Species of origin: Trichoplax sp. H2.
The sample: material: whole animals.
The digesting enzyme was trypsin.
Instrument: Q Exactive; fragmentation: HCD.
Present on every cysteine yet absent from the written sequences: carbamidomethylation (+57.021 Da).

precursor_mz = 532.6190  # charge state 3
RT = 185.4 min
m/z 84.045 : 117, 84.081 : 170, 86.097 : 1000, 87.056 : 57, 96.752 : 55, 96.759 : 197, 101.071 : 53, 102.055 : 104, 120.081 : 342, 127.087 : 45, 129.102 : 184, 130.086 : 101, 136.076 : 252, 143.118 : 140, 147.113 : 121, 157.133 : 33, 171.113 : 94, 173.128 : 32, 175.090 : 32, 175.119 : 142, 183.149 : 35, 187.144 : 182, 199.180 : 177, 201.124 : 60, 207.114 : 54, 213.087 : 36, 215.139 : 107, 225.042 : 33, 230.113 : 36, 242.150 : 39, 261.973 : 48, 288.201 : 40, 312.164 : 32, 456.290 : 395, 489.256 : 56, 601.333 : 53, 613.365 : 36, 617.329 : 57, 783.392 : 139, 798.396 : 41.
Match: LLQTYPPPDDPAIR - fairly high
Mods: none
Formula: C73H114N18O22
Monoisotopic mass: 1594.8355 Da
Explained intensity: 51%
From protein: AP-2 complex subunit alpha (TRIADDRAFT_19420, B3RL03)
Measured neutral mass: 1594.835 Da
Order not fixed by the main ion series: L1-T4, P8-A12
What each peak is:
  86.097 immonium L/I
  456.290 b4
  136.076 immonium Y
  199.180 a2
  175.119 y1
  783.392 y7
  84.045 immonium Q-NH3
  489.256 y9++
  101.071 immonium Q
  601.333 b5-H2O
  288.201 y2
  242.150 int. LQ
  213.087 int. PD
  230.113 int. QT